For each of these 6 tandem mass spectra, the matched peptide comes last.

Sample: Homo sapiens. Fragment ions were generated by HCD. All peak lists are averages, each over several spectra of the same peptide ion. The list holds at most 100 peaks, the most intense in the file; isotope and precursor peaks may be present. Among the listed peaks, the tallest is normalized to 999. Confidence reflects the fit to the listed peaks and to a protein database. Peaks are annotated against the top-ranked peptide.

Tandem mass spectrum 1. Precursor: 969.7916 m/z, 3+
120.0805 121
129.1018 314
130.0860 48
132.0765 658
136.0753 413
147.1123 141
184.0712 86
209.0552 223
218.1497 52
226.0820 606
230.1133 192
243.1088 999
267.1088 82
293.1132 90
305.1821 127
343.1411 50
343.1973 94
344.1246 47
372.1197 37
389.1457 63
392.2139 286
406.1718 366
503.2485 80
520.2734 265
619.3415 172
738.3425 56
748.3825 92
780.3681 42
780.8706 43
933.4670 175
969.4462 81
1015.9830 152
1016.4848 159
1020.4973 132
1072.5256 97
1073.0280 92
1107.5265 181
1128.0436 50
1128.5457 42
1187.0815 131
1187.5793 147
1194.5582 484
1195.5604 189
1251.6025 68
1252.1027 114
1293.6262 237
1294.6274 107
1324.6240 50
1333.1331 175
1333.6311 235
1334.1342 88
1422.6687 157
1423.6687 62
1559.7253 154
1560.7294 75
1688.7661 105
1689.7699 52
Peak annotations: 147.1123 [y1]; 218.1497 [y2]; 305.1821 [y3]; 392.2139 [y4]; 520.2734 [y5]; 619.3415 [y6]; 748.3825 [y7]; 933.4670 [y9]; 1020.4973 [y10]; 1107.5265 [y11]; 1194.5582 [y12]; 1293.6262 [y13]; 1422.6687 [y14]; 1559.7253 [y15]; 780.3681 [y15++]; 1688.7661 [y16]; 1015.9830 [y19++]; 1072.5256 [y20++]; 1187.0815 [y22++]; 1251.6025 [y23++]; 1333.1331 [y24++]; 243.1088 [b2]; 406.1718 [b3]; 129.1018 [y1-H2O]; 130.0860 [y1-NH3]; 503.2485 [y5-NH3]; 1128.0436 [y21-NH3++]; 1324.6240 [y24-NH3++]; 226.0820 [b2-NH3]; 389.1457 [b3-NH3]; 230.1133 [TQ internal]; 267.1088 [EH internal]; 293.1132 [YE internal]; 343.1973 [TQI internal]; 136.0753 [immonium Y]; 780.8706 [y15++ 13C]; 1016.4848 [y19++ 13C]; 1073.0280 [y20++ 13C]; 1128.5457 [y21-NH3++ 13C]; 1187.5793 [y22++ 13C]; 1195.5604 [y12 13C]; 1252.1027 [y23++ 13C]; 1294.6274 [y13 13C]; 1333.6311 [y24++ 13C]; 1334.1342 [y24++ 13C2]; 1423.6687 [y14 13C]; 1560.7294 [y15 13C]; 1689.7699 [y16 13C]
Top hit: NQYETQITQIEHEVSSSGQEVQSSAK (almost certain, 99%)
Backbone bonds with an ion: 20 of 25; Species: Homo sapiens

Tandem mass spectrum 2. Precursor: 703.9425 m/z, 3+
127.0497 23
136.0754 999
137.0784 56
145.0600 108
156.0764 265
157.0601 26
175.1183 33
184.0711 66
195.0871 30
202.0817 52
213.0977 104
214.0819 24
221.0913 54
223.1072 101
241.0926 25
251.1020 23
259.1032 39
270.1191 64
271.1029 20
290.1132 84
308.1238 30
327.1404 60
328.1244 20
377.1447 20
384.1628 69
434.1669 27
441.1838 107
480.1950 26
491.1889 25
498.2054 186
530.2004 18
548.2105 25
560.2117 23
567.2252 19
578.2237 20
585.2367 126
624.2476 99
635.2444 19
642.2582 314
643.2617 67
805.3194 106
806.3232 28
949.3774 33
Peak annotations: 156.0764 [y1]; 213.0977 [y2]; 270.1191 [y3]; 327.1404 [y4]; 384.1628 [y5]; 441.1838 [y6]; 498.2054 [y7]; 585.2367 [y8]; 642.2582 [y9]; 805.3194 [y10]; 949.3774 [y12]; 145.0600 [b2]; 308.1238 [b3]; 195.0871 [y2-H2O]; 567.2252 [y8-H2O]; 624.2476 [y9-H2O]; 127.0497 [b2-H2O]; 290.1132 [b3-H2O]; 434.1669 [b5-H2O]; 491.1889 [b6-H2O]; 548.2105 [b7-H2O]; 635.2444 [b8-H2O]; 184.0711 [GSG-H2O internal]; 202.0817 [GSG internal]; 221.0913 [YG internal]; 223.1072 [SY-CO internal]; 251.1020 [SY internal]; 259.1032 [GSGG internal]; 136.0754 [immonium Y]; 137.0784 [immonium Y 13C]; 643.2617 [y9 13C]; 806.3232 [y10 13C]
Top hit: GSYGSGGSSYGSGGGSYGSGGGGGGH (almost certain, 99%)
Backbone bonds with an ion: 13 of 25; Species: Homo sapiens

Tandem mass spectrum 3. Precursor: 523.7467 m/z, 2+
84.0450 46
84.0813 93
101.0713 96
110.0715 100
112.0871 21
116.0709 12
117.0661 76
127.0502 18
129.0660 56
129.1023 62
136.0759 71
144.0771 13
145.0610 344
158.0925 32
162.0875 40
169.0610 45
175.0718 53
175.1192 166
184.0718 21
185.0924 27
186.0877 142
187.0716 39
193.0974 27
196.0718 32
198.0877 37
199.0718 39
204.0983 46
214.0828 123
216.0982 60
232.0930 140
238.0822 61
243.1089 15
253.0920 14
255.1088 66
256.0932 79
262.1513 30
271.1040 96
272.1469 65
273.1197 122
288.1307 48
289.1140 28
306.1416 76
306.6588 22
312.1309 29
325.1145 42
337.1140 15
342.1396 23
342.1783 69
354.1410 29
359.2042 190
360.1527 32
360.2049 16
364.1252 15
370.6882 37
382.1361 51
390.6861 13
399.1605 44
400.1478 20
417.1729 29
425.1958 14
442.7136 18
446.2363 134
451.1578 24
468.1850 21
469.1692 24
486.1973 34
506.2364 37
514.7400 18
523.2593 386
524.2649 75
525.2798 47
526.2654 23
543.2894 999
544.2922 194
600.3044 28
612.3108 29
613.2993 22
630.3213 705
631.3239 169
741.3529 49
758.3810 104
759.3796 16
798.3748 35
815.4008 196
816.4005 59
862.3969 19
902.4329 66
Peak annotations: 175.1192 [y1]; 262.1513 [y2]; 359.2042 [y3]; 446.2363 [y4]; 543.2894 [y5]; 272.1469 [y5++]; 630.3213 [y6]; 758.3810 [y7]; 815.4008 [y8]; 902.4329 [y9]; 145.0610 [b2]; 232.0930 [b3]; 289.1140 [b4]; 417.1729 [b5]; 158.0925 [y1-NH3]; 342.1783 [y3-NH3]; 526.2654 [y5-NH3]; 612.3108 [y6-H2O]; 613.2993 [y6-NH3]; 306.6588 [y6-H2O++]; 741.3529 [y7-NH3]; 370.6882 [y7-H2O++]; 798.3748 [y8-NH3]; 442.7136 [y9-H2O++]; 127.0502 [b2-H2O]; 214.0828 [b3-H2O]; 271.1040 [b4-H2O]; 399.1605 [b5-H2O]; 400.1478 [b5-NH3]; 486.1973 [b6-H2O]; 117.0661 [a2]; 204.0983 [a3]; 514.7400 [precursor-H2O++]; 185.0924 [SP internal]; 186.0877 [GQ internal]; 198.0877 [QS-H2O internal]; 216.0982 [QS internal]; 255.1088 [SGQ-H2O internal]; 273.1197 [SGQ internal]; 360.1527 [SGQS internal]; 84.0450 [immonium Q-NH3]; 101.0713 [immonium Q]; 112.0871 [immonium R-NH3]; 360.2049 [y3 13C]; 544.2922 [y5 13C]; 631.3239 [y6 13C]; 759.3796 [y7 13C]; 816.4005 [y8 13C]
Top hit: SGSGQSPSPSR (almost certain, 99%)
Backbone bonds with an ion: 9 of 10; Species: Homo sapiens

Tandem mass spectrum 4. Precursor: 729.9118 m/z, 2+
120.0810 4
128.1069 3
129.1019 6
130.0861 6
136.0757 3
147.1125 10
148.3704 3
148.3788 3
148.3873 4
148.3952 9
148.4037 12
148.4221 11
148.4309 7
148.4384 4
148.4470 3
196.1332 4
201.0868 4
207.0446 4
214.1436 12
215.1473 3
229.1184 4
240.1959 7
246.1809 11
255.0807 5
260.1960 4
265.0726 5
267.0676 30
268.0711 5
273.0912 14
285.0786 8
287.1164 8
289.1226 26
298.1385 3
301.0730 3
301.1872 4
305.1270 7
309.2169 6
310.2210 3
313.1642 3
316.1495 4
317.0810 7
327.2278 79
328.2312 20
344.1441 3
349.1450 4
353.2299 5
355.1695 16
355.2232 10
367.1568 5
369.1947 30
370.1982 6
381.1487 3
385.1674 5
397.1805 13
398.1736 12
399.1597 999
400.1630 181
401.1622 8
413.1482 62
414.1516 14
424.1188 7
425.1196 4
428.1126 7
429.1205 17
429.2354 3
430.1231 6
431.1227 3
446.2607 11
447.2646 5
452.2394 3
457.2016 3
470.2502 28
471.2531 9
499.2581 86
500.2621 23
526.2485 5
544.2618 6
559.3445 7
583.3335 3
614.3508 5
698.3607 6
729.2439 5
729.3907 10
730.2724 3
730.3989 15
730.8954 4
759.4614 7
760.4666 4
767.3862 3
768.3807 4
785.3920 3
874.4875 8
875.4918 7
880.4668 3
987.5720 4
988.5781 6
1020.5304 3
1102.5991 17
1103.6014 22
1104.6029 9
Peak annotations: 147.1125 [y1]; 246.1809 [y2]; 446.2607 [y4]; 559.3445 [y5]; 759.4614 [y7]; 874.4875 [y8]; 987.5720 [y9]; 1102.5991 [y10]; 129.1019 [y1-H2O]; 130.0861 [y1-NH3]; 429.2354 [y4-NH3]; 447.2646 [y4 13C]; 760.4666 [y7 13C]; 875.4918 [y8 13C]; 1103.6014 [y10 13C]; 1104.6029 [y10 13C2]
Top hit: RSLDLDSIIAEVK (highly likely, 90%)
Backbone bonds with an ion: 8 of 12; Species: Homo sapiens

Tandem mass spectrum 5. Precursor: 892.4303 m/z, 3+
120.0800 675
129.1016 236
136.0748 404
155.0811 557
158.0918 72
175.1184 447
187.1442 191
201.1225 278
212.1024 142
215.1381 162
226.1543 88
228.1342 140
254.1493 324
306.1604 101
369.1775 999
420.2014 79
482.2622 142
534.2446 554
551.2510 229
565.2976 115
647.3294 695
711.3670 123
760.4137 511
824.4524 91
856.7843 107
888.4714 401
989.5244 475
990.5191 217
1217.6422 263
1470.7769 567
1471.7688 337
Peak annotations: 175.1184 [y1]; 306.1604 [y2]; 420.2014 [y3]; 534.2446 [y4]; 647.3294 [y5]; 760.4137 [y6]; 888.4714 [y7]; 989.5244 [y8]; 1217.6422 [y10]; 1470.7769 [y13]; 158.0918 [y1-NH3]; 155.0811 [PG internal]; 187.1442 [LT-CO internal]; 215.1381 [LT internal]; 228.1342 [LN internal]; 254.1493 [PGV internal]; 369.1775 [PGVD internal]; 482.2622 [PGVDL internal]; 990.5191 [y8 13C]; 1471.7688 [y13 13C]
Top hit: STGDVNVEM(ox)NAAPGVDLTQLLNNMR (highly likely, 90%)
Backbone bonds with an ion: 10 of 24; Species: Homo sapiens

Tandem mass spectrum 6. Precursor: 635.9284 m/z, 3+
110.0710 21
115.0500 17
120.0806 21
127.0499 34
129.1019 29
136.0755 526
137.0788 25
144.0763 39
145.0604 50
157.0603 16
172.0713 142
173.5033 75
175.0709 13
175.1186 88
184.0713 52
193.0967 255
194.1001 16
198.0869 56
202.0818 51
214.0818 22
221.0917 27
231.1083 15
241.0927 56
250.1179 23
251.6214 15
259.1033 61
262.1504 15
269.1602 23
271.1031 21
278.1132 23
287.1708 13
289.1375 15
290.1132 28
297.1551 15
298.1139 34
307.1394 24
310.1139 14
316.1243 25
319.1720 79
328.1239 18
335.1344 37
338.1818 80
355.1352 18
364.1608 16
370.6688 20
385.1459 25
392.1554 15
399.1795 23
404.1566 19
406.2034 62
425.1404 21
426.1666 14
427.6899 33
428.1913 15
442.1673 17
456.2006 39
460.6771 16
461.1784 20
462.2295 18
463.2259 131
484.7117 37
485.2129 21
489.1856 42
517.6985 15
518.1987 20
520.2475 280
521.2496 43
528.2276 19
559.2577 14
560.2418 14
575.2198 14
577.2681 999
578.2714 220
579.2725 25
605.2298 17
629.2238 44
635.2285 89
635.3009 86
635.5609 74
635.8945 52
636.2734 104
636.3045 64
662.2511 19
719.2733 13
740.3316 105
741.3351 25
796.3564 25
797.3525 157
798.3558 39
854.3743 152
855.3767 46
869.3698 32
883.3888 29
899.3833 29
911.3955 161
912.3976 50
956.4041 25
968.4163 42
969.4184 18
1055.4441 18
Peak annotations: 175.1186 [y1]; 262.1504 [y2]; 319.1720 [y3]; 406.2034 [y4]; 463.2259 [y5]; 520.2475 [y6]; 577.2681 [y7]; 289.1375 [y7++]; 740.3316 [y8]; 370.6688 [y8++]; 797.3525 [y9]; 399.1795 [y9++]; 854.3743 [y10]; 427.6899 [y10++]; 911.3955 [y11]; 456.2006 [y11++]; 1055.4441 [y13]; 528.2276 [y13++]; 172.0713 [b2]; 335.1344 [b3]; 392.1554 [b4]; 251.6214 [y6-H2O++]; 559.2577 [y7-H2O]; 560.2418 [y7-NH3]; 575.2198 [b7-H2O]; 719.2733 [b9-H2O]; 144.0763 [a2]; 307.1394 [a3]; 364.1608 [a4]; 115.0500 [GG internal]; 127.0499 [GS-H2O internal]; 145.0604 [GS internal]; 184.0713 [GGS-H2O internal]; 193.0967 [YG-CO internal]; 202.0818 [GGS internal]; 221.0917 [YG internal]; 250.1179 [NY-CO internal]; 259.1033 [GGGS internal]; 278.1132 [NY internal]; 136.0755 [immonium Y]; 137.0788 [immonium Y 13C]; 194.1001 [YG-CO internal 13C]; 428.1913 [y10++ 13C]; 521.2496 [y6 13C]; 578.2714 [y7 13C]; 579.2725 [y7 13C2]; 741.3351 [y8 13C]; 798.3558 [y9 13C]; 855.3767 [y10 13C]; 912.3976 [y11 13C]
Top hit: GNYGGGSGSGGGSGGGYGGGSGSR (almost certain, 99%)
Backbone bonds with an ion: 15 of 23; Species: Homo sapiens